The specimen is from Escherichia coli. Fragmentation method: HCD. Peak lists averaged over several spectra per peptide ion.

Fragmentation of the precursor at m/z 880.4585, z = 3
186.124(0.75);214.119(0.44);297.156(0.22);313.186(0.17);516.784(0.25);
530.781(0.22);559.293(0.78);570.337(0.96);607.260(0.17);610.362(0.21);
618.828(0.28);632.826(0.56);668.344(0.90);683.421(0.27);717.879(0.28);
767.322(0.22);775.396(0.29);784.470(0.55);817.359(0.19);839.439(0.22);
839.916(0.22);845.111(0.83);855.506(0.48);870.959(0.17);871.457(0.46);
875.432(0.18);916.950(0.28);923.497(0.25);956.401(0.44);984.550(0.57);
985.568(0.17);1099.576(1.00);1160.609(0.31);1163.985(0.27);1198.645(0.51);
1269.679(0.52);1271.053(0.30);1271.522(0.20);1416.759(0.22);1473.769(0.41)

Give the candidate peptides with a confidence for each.
NVVM[Oxidation]ITA[Trimethyl]QNHGFAVDEATLPANLR (good); NVVMITA[Trimethyl]QNH[Oxidation]GFAVDEATLPANLR (speculative)

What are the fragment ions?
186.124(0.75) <a2>;214.119(0.44) <b2>;297.156(0.22) <?>;313.186(0.17) <b3>;516.784(0.25) <?>;
530.781(0.22) <?>;559.293(0.78) <?>;570.337(0.96) <y5>;607.260(0.17) <?>;610.362(0.21) <b6-CH4SO>;
618.828(0.28) <?>;632.826(0.56) <?>;668.344(0.90) <?>;683.421(0.27) <y6>;717.879(0.28) <?>;
767.322(0.22) <?>;775.396(0.29) <?>;784.470(0.55) <y7>;817.359(0.19) <?>;839.439(0.22) <?>;
839.916(0.22) <?>;845.111(0.83) <?>;855.506(0.48) <y8>;870.959(0.17) <?>;871.457(0.46) <?>;
875.432(0.18) <?>;916.950(0.28) <?>;923.497(0.25) <?>;956.401(0.44) <?>;984.550(0.57) <y9>;
985.568(0.17) <y9 13C>;1099.576(1.00) <y10>;1160.609(0.31) <?>;1163.985(0.27) <?>;1198.645(0.51) <y11>;
1269.679(0.52) <y12>;1271.053(0.30) <?>;1271.522(0.20) <?>;1416.759(0.22) <y13>;1473.769(0.41) <y14>